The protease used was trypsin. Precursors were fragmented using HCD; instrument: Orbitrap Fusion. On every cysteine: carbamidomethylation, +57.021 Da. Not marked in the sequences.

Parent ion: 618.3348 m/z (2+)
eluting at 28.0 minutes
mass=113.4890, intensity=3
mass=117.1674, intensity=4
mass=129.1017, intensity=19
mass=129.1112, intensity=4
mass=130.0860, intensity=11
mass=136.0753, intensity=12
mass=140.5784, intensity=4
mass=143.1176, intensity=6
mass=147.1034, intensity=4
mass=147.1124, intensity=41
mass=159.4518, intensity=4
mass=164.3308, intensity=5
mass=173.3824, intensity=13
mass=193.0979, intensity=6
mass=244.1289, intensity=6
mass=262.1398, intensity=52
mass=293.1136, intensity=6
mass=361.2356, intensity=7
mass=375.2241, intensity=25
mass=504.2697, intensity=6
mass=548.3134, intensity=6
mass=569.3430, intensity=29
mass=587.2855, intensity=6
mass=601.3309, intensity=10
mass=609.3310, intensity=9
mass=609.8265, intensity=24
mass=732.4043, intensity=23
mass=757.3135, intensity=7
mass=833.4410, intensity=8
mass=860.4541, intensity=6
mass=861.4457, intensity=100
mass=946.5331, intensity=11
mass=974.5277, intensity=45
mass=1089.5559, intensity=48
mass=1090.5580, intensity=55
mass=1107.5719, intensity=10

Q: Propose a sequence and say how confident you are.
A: RGELLYEIDK 99%

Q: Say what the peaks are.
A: b7 = 861.4457, b9+i = 1090.5580, y2 = 262.1398, b9 = 1089.5559, b8 = 974.5277, y1 = 147.1124, b5 = 569.3430, y3 = 375.2241, parent-17^2 = 609.8265, b6 = 732.4043, y1-18 = 129.1017, immonium Y = 136.0753, a8 = 946.5331, y1-17 = 130.0860, parent-18^2 = 609.3310, y4 = 504.2697, internal YE = 293.1136, y2-18 = 244.1289, a1 = 129.1112

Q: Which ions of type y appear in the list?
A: y1, y2, y3 and y4.

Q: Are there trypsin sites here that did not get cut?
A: Cleavage did not occur after R1; the total is 1.

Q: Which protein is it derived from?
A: cAMP receptor protein (crp, A0A0D8FV56), residues 47 to 56.